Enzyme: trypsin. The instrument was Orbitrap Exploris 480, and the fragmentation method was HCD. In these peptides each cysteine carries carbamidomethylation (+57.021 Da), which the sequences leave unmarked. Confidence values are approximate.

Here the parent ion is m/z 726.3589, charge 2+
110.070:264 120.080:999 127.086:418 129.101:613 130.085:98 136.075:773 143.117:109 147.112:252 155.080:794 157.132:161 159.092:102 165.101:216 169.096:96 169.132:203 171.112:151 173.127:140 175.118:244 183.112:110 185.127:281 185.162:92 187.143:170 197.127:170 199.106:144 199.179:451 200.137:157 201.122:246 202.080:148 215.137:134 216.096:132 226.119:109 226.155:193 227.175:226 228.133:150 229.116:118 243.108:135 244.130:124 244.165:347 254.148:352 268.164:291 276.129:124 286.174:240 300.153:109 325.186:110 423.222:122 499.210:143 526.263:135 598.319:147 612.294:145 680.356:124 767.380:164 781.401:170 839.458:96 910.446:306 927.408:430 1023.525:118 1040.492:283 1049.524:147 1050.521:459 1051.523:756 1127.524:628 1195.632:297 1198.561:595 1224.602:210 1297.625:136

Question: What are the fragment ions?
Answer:
127.086 → a2
136.075 → immonium Y
155.080 → b2
175.118 → y1
226.155 → a3
254.148 → b3
268.164 → PVA internal
325.186 → b4
767.380 → y6
927.408 → y7
1040.492 → y8
1127.524 → y9
1198.561 → y10
1297.625 → y11

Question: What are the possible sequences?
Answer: GPVASICYQGLMR
Confidence in the match: secure, 99%